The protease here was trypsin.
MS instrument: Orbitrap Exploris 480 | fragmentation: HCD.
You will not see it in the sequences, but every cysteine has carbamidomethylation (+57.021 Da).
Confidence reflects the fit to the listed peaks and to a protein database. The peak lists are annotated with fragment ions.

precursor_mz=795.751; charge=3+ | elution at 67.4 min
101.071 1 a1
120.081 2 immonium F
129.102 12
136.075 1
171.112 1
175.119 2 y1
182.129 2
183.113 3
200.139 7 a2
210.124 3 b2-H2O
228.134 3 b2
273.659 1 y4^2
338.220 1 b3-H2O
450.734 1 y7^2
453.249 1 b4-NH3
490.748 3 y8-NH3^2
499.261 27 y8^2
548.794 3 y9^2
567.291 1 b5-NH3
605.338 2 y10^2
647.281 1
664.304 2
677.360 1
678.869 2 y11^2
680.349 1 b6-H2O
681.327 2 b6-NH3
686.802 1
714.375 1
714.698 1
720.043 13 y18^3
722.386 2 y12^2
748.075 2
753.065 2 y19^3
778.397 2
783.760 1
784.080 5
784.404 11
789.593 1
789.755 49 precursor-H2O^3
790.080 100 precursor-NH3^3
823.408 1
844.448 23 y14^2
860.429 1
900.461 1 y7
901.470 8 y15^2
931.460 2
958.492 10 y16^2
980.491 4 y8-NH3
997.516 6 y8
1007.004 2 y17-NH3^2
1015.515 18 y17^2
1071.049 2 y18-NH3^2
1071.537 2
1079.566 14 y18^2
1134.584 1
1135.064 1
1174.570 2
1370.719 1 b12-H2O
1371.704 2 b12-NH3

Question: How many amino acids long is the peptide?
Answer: Length: 20 residues.

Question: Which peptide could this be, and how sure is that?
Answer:
* QVKNNNPFSFLVPPQESQRR (confidence 0.99)